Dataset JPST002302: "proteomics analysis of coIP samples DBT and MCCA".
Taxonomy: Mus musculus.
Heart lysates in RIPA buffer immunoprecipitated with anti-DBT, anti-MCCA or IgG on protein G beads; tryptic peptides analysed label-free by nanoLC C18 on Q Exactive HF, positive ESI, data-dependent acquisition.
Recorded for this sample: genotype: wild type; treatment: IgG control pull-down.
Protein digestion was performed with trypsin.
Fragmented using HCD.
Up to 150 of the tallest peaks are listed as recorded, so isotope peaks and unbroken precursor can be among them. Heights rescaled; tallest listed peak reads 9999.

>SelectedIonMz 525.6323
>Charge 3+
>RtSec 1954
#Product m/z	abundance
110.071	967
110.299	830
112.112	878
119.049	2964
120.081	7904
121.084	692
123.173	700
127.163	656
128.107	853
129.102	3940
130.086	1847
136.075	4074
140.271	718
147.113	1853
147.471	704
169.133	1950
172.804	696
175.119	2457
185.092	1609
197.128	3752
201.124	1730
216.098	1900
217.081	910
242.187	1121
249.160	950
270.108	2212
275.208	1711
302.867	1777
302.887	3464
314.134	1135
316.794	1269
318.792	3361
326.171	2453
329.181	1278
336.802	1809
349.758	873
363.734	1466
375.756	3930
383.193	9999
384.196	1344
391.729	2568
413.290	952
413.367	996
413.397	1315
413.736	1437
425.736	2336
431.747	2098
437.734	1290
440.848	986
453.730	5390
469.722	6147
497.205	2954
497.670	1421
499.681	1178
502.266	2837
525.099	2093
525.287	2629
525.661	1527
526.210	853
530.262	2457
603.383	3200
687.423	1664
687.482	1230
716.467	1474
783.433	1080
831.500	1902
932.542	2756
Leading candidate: [Delta:H(2)C(2)]-IGEGFLTDLSQLKK, probability 0.90
PTMs: an acetaldehyde adduct on the N-terminus
Precursor error: +2.2 ppm
Explained intensity: 38%
Backbone bonds with an ion: 10 of 13
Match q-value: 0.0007
Measured neutral mass: 1573.875 Da
Residues the ladder does not order: I1-G2, S10-L12
Assignments: 112.112 a1, 120.081 Imm-F, 121.084 Imm-F+i, 129.102 y1-H2O, 130.086 y1-NH3, 147.113 y1, 169.133 a2, 197.128 b2, 275.208 y2, 326.171 b3, 329.181 int(LSQ), 383.193 b4, 384.196 b4+i, 502.266 a5, 530.262 b5, 603.383 y5, 716.467 y6, 831.500 y7, 932.542 y8